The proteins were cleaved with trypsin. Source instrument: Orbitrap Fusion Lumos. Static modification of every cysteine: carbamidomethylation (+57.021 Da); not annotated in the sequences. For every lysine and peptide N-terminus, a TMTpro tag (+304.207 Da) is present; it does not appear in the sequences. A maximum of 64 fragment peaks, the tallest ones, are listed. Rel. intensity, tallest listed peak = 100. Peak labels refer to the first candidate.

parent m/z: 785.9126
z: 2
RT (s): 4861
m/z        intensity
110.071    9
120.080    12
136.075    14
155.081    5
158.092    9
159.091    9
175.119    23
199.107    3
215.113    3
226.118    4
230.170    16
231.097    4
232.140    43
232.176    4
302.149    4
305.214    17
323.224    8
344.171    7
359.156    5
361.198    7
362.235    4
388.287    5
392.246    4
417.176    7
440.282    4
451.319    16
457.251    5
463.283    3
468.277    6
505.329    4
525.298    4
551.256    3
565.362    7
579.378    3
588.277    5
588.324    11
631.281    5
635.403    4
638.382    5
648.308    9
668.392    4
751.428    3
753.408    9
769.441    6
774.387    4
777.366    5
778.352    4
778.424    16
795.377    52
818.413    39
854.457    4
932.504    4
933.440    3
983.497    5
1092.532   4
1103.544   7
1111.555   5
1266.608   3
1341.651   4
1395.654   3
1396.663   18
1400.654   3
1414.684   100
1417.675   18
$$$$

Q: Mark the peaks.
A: [(136.075, "imm(Y)"), (158.092, "y1-NH3"), (159.091, "imm(W)"), (175.119, "y1"), (305.214, "intact tag"), (344.171, "y2-NH3"), (359.156, "internal TEQ"), (361.198, "y2"), (440.282, "a1"), (468.277, "b1"), (525.298, "b2"), (588.324, "y4"), (638.382, "b3"), (753.408, "b4"), (818.413, "y6"), (854.457, "b5"), (933.440, "y7"), (983.497, "b6"), (1103.544, "y9"), (1111.555, "b7")]

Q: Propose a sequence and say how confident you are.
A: YGLDTEQVWR, probability 99%